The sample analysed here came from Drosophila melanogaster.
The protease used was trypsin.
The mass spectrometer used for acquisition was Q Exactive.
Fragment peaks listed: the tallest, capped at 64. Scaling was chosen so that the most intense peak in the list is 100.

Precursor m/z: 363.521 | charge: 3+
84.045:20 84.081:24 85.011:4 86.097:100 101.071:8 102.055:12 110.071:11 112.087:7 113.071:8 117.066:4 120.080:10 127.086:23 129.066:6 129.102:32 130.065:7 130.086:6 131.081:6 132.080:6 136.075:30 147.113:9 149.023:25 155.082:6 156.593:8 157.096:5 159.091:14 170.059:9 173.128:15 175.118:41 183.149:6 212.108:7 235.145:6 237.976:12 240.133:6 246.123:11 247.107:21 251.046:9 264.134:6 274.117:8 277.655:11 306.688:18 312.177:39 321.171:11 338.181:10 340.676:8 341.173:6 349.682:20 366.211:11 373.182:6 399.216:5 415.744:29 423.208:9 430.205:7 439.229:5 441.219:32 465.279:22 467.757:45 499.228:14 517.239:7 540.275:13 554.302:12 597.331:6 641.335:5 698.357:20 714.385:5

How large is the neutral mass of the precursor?
Subtract 1.00728 from the m/z and multiply the result by 3: 1087.541 Da.

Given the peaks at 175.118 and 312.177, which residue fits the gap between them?
Taking the difference yields 137.059, in agreement with histidine (H), residue mass 137.059.

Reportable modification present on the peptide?
Nope.

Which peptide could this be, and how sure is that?
- QYVGSLEHR: 99%

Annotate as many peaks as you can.
y_1 = 175.118, y_2 = 312.177, y_2²⁺ = 156.593, y_3 = 441.219, y_4 = 554.302, y_4²⁺ = 277.655, y_5 = 641.335, y_5²⁺ = 321.171, y_6 = 698.357, y_6²⁺ = 349.682, y_7²⁺ = 399.216, y_3-H2O = 423.208, y_3-H2O²⁺ = 212.108, y_6-H2O²⁺ = 340.676, b_2-H2O = 274.117, b_3-H2O = 373.182, b_4-H2O = 430.205, b_5-H2O = 517.239, a_1 = 101.071, a_2 = 264.134, int VG-CO = 129.102, int VG = 157.096, imm. E-H2O = 84.045, imm. L/I = 86.097, imm. E = 102.055, imm. H = 110.071, imm. R-NH3 = 112.087, imm. Y = 136.075

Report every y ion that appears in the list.
y1, y2, y3, y4, y5, y6 and y7.